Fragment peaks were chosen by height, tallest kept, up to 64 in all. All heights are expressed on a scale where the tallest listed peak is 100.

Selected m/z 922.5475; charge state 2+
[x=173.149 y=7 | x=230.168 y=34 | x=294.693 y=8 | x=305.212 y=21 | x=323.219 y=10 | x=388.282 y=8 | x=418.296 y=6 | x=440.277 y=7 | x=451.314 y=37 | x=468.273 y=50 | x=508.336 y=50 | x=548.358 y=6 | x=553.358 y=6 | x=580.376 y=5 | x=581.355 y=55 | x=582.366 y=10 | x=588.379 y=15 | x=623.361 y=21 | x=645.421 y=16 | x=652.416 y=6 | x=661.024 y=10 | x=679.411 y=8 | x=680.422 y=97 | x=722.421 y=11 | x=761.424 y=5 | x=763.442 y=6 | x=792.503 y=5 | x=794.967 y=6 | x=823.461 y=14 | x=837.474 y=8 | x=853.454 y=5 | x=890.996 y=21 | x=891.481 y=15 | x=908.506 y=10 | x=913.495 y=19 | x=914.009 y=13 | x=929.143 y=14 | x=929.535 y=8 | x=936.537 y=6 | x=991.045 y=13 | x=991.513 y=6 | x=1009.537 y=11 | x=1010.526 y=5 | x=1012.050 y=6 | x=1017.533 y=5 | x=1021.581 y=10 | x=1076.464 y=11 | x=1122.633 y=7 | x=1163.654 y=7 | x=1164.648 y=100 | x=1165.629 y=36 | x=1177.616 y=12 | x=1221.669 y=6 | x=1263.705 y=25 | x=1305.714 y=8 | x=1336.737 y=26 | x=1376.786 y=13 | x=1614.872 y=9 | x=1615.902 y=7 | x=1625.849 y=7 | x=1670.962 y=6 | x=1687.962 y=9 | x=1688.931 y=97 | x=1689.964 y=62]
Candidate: (tmtpro)-YIVPMLTVDGK(tmtpro)
ID confidence: 0.90
Runners-up: none in contention
Calculated mass: 1843.0774 Da; Mass error: +1.6 ppm; Explained intensity: 46%; Bonds covered: 8 of 10; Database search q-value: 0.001; Protein match: Aldo-keto reductase family 1 member A1 (AKR1A1, P14550); Location: 298-308; Species: Homo sapiens; Precursor neutral mass: 1843.080 Da
Peaks accounted for:
[x=173.149 y=7 = unassigned | x=230.168 y=34 = unassigned | x=294.693 y=8 = unassigned | x=305.212 y=21 = whole tag | x=323.219 y=10 = unassigned | x=388.282 y=8 = unassigned | x=418.296 y=6 = unassigned | x=440.277 y=7 = a1 | x=451.314 y=37 = y1 | x=468.273 y=50 = b1 | x=508.336 y=50 = y2 | x=548.358 y=6 = unassigned | x=553.358 y=6 = a2 | x=580.376 y=5 = unassigned | x=581.355 y=55 = b2 | x=582.366 y=10 = unassigned | x=588.379 y=15 = unassigned | x=623.361 y=21 = y3 | x=645.421 y=16 = unassigned | x=652.416 y=6 = unassigned | x=661.024 y=10 = unassigned | x=679.411 y=8 = unassigned | x=680.422 y=97 = b3 | x=722.421 y=11 = y4 | x=761.424 y=5 = unassigned | x=763.442 y=6 = unassigned | x=792.503 y=5 = unassigned | x=794.967 y=6 = unassigned | x=823.461 y=14 = unassigned | x=837.474 y=8 = unassigned | x=853.454 y=5 = unassigned | x=890.996 y=21 = unassigned | x=891.481 y=15 = unassigned | x=908.506 y=10 = b5 | x=913.495 y=19 = unassigned | x=914.009 y=13 = unassigned | x=929.143 y=14 = unassigned | x=929.535 y=8 = unassigned | x=936.537 y=6 = unassigned | x=991.045 y=13 = unassigned | x=991.513 y=6 = unassigned | x=1009.537 y=11 = unassigned | x=1010.526 y=5 = unassigned | x=1012.050 y=6 = unassigned | x=1017.533 y=5 = unassigned | x=1021.581 y=10 = unassigned | x=1076.464 y=11 = unassigned | x=1122.633 y=7 = b7 | x=1163.654 y=7 = unassigned | x=1164.648 y=100 = y8 | x=1165.629 y=36 = unassigned | x=1177.616 y=12 = unassigned | x=1221.669 y=6 = unassigned | x=1263.705 y=25 = y9 | x=1305.714 y=8 = unassigned | x=1336.737 y=26 = b9 | x=1376.786 y=13 = y10 | x=1614.872 y=9 = unassigned | x=1615.902 y=7 = unassigned | x=1625.849 y=7 = unassigned | x=1670.962 y=6 = unassigned | x=1687.962 y=9 = unassigned | x=1688.931 y=97 = unassigned | x=1689.964 y=62 = unassigned]

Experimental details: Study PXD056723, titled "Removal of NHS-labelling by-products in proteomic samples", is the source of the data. The study covers Homo sapiens and Bos taurus. The sample: strain: Expi293; material: cell line tryptic peptides; treatment: Tris quench. Digestion of the proteins employed trypsin. Spectra were recorded on Orbitrap Ascend using HCD fragmentation.